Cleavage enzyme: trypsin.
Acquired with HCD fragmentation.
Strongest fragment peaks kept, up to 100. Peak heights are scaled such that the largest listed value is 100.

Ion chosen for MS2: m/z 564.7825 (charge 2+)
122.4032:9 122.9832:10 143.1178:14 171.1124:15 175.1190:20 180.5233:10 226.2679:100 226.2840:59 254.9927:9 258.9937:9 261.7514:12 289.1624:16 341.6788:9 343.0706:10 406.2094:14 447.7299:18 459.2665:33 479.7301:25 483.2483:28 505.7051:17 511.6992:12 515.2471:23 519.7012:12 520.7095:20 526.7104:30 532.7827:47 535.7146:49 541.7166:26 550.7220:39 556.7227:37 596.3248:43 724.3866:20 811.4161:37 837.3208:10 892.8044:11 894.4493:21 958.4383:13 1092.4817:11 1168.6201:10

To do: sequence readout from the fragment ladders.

The precursor at m/z 564.7825 with charge 2+ has a neutral mass of 1127.550 Da.

The y-ion series, read from the C-terminus, with a start of 19.018 (water plus a proton):
y1 175.1190: +156.1012 = R
y2 289.1624: +114.0434 = N
y4 459.2665: +170.1041 = possibly A + V, or G + L/I (order not shown)
y5 596.3248: +137.0583 = H
y6 724.3866: +128.0618 = Q
y7 811.4161: +87.0295 = S
y8 958.4383: +147.0222 = M(+15.99)
MH+ - last y ion: 170.12 = possibly A + V, or G + L/I (order not shown)

What the steps support is {170.12}M(ox)SQH{170.1041}NR; they leave the rest open.

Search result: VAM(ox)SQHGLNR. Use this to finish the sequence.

- VA: calculated 170.106, observed 170.12
- GL: calculated 170.106, observed 170.1041
The peptide's calculated mass is 1127.551 Da.

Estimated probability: 99%
Fragment ions: 175.12 = y1, 289.16 = y2, 459.27 = y4, 596.32 = y5, 724.39 = y6, 811.42 = y7, 406.21 = y7^2+, 958.44 = y8, 479.73 = y8^2+, 515.25 = y9^2+, 171.11 = b2, 894.45 = y8-64, 447.73 = y8-64^2+, 483.25 = y9-64^2+, 143.12 = a2, 532.78 = p-64^2+